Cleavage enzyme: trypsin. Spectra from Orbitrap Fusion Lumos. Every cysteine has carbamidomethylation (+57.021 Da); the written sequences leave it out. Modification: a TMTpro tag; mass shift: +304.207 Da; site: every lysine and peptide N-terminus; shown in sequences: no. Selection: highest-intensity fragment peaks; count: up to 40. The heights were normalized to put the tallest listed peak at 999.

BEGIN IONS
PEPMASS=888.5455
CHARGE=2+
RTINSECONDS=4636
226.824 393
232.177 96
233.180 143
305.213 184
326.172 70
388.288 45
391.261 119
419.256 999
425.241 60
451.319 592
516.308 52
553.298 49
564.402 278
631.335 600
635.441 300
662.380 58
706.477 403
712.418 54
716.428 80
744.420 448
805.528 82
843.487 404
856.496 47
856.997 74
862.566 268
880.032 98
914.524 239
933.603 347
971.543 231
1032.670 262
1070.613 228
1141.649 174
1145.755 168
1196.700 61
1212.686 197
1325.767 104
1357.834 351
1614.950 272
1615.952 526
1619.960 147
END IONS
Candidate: NPDIVAGVAALK
Posterior probability: 0.99
Precursor mass error: -2.1 ppm; Bonds covered: 11 of 11; Residues the ladder does not order: none
Interpreted peaks: 451.319: y_1, 564.402: y_2, 635.441: y_3, 706.477: y_4, 862.566: y_6, 933.603: y_7, 1032.670: y_8, 1145.755: y_9, 1357.834: y_11, 419.256: b_1, 516.308: b_2, 631.335: b_3, 744.420: b_4, 843.487: b_5, 914.524: b_6, 971.543: b_7, 1070.613: b_8, 1141.649: b_9, 1212.686: b_10, 1325.767: b_11, 391.261: a_1, 716.428: a_4, 880.032: parent-NH3++, 326.172: int PDI, 425.241: int PDIV, 553.298: int PDIVAG, 305.213: whole tag